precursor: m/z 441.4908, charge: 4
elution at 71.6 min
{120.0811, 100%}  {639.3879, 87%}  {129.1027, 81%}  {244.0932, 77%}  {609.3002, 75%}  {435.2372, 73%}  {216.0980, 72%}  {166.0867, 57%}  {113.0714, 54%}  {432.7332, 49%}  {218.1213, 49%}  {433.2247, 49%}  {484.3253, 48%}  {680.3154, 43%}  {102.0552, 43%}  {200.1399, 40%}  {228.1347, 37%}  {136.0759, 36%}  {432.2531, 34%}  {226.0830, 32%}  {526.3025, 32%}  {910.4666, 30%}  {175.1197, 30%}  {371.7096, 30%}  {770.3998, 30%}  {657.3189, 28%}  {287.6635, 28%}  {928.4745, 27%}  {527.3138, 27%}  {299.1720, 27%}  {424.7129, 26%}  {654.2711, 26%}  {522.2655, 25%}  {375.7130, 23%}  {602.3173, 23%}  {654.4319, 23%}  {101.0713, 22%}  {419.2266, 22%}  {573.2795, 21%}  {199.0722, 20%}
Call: NELDKGIGTIISSPYR, secure
Modifications: none; Molecular formula: C77H127N21O26; Mass error: +4.5 ppm; Intensity explained: 40%; Measured neutral mass: 1761.934 Da; Order taken from the database: N1-E2, L3-G6, G8-T9, P14-Y15
Peak annotations: imm. E 102.0552, imm. Y 136.0759, y1 175.1197, a2 216.0980, y3(2+) 218.1213, b2-18 226.0830, GIG internal 228.1347, b2 244.0932, y3 435.2372, y4 522.2655, y5 609.3002, b6 657.3189, b7 770.3998, b9-18 910.4666, b9 928.4745

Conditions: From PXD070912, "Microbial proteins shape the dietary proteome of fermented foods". Conditions of this sample: material: tempeh; extract: SDS lysate, S-Trap tryptic peptides. The enzyme used for digestion was trypsin. The instrument in this experiment was Orbitrap Exploris 480; ions were fragmented by HCD.